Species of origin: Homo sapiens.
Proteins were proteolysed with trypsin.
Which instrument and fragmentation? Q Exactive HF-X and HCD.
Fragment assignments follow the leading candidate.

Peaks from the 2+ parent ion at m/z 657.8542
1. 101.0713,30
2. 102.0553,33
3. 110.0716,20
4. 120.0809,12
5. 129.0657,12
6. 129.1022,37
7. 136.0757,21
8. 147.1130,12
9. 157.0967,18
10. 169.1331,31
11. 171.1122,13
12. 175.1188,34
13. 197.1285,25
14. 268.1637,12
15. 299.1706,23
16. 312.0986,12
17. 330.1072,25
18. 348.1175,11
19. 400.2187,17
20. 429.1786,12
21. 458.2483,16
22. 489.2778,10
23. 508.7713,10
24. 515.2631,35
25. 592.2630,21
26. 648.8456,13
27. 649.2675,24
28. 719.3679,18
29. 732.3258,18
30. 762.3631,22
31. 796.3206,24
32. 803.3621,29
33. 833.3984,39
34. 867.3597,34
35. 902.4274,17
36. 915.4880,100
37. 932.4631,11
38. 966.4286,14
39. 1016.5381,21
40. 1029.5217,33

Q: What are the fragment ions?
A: 175.1188 y1; 489.2778 y5; 719.3679 y7; 915.4880 y9; 458.2483 y9++; 1016.5381 y10; 508.7713 y10++; 171.1122 b2; 299.1706 b3; 400.2187 b4; 648.8456 precursor-H2O++; 101.0713 Imm-Q; 102.0553 Imm-E

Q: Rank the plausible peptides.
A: LGQTPVTEAVSGR, probability 99%